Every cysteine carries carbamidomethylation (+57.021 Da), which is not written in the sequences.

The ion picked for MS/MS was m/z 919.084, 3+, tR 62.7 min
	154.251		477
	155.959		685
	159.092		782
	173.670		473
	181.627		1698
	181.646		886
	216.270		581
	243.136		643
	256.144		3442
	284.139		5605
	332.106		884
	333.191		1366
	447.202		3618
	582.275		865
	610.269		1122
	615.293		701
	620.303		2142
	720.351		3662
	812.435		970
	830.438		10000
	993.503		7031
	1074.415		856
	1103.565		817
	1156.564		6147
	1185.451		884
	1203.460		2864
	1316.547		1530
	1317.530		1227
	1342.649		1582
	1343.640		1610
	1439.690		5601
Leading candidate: VSEDLADNDDEIPWYYPLTGEWK
Reliability: very likely
Other possibilities: none
PTMs: none | Formula: C126H175N27O43 | Monoisotopic mass: 2754.2337 Da | Cleavages seen: 10 of 22 | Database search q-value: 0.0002 | Source protein: Sterol 24-C-methyltransferase ERG6 (ERG6, P25087) | Residues: 273-295
Fragment assignments:
W immonium	159.092
int. PW-CO	256.144
int. PW	284.139
int. SED	332.106
y2	333.191
int. PWY	447.202
int. PWYY	610.269
b6	615.293
y5	620.303
y11++	720.351
y7-H2O	812.435
y7	830.438
y8	993.503
b10	1074.415
y9	1156.564
b11-H2O	1185.451
b11	1203.460
b12	1316.547
y10	1342.649
y11	1439.690

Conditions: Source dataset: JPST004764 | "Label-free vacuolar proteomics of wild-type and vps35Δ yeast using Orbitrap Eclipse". The specimen is from Saccharomyces cerevisiae. The sample: strain: BY4741; material: isolated vacuoles; genotype: wild type; time: stationary phase. Proteolytic enzyme: trypsin. The mass spectrometer used was Orbitrap Eclipse, with HCD as the fragmentation method.